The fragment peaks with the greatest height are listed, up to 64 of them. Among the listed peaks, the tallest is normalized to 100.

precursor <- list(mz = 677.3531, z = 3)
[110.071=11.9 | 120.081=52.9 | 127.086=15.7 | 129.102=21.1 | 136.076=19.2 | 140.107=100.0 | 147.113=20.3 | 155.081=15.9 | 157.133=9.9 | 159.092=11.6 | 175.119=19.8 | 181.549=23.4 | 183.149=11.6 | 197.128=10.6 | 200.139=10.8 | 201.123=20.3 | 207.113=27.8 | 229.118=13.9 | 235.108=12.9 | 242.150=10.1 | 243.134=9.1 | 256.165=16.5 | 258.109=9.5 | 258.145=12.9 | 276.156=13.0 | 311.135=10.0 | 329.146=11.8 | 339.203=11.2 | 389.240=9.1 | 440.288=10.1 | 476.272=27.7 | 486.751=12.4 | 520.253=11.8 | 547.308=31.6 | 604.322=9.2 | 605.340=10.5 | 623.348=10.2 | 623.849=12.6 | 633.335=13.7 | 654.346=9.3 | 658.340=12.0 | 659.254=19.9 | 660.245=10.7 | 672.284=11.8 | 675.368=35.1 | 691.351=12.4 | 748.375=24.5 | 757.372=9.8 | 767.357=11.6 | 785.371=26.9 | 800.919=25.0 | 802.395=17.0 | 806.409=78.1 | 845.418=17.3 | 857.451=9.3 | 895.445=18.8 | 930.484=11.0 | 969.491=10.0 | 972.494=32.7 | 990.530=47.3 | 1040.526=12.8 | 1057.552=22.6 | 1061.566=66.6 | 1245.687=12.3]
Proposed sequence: GPSSVEDIK[Propionyl]AK[Propionyl]MQASIEK [90%]
Mods: propionylation on K9 and propionylation on K11
Theoretical neutral mass: 2029.0402 Da
Precursor mass error: -1.3 ppm
Explained intensity: 49%
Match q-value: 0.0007
From protein: Nucleophosmin (NPM1, P06748)
Position in protein: 240-257
Organism: Homo sapiens
Measured neutral mass: 2029.037 Da
Order not shown by the fragments: G1-P2, V5-D7
Explained peaks:
[110.071=11.9 <unknown> | 120.081=52.9 <unknown> | 127.086=15.7 <a2> | 129.102=21.1 <y1-H2O> | 136.076=19.2 <unknown> | 140.107=100.0 <unknown> | 147.113=20.3 <y1> | 155.081=15.9 <b2> | 157.133=9.9 <unknown> | 159.092=11.6 <unknown> | 175.119=19.8 <unknown> | 181.549=23.4 <unknown> | 183.149=11.6 <unknown> | 197.128=10.6 <unknown> | 200.139=10.8 <unknown> | 201.123=20.3 <SI internal> | 207.113=27.8 <unknown> | 229.118=13.9 <VE internal> | 235.108=12.9 <unknown> | 242.150=10.1 <unknown> | 243.134=9.1 <IE internal> | 256.165=16.5 <K[Propionyl]A internal> | 258.109=9.5 <unknown> | 258.145=12.9 <y2-H2O> | 276.156=13.0 <y2> | 311.135=10.0 <b4-H2O> | 329.146=11.8 <b4> | 339.203=11.2 <unknown> | 389.240=9.1 <y3> | 440.288=10.1 <K[Propionyl]AK[Propionyl] internal> | 476.272=27.7 <y4> | 486.751=12.4 <unknown> | 520.253=11.8 <unknown> | 547.308=31.6 <y5> | 604.322=9.2 <unknown> | 605.340=10.5 <unknown> | 623.348=10.2 <y10++> | 623.849=12.6 <y10++ 13C> | 633.335=13.7 <unknown> | 654.346=9.3 <unknown> | 658.340=12.0 <y6-NH3> | 659.254=19.9 <unknown> | 660.245=10.7 <unknown> | 672.284=11.8 <b7> | 675.368=35.1 <y6> | 691.351=12.4 <unknown> | 748.375=24.5 <unknown> | 757.372=9.8 <a8> | 767.357=11.6 <b8-H2O> | 785.371=26.9 <b8> | 800.919=25.0 <unknown> | 802.395=17.0 <unknown> | 806.409=78.1 <y7> | 845.418=17.3 <unknown> | 857.451=9.3 <unknown> | 895.445=18.8 <unknown> | 930.484=11.0 <unknown> | 969.491=10.0 <b9> | 972.494=32.7 <unknown> | 990.530=47.3 <y8> | 1040.526=12.8 <b10> | 1057.552=22.6 <unknown> | 1061.566=66.6 <y9> | 1245.687=12.3 <y10>]

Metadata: The study covers Escherichia coli and Homo sapiens. Sample details: strain: A549; material: cells; treatment: no fixation; dose: 1 mM labeling reagent; time: 30 min labeling; medium: Ham's F-12K with 10% FBS. Proteolysis was carried out with trypsin. Fragment spectra were generated by HCD and measured on Orbitrap Eclipse.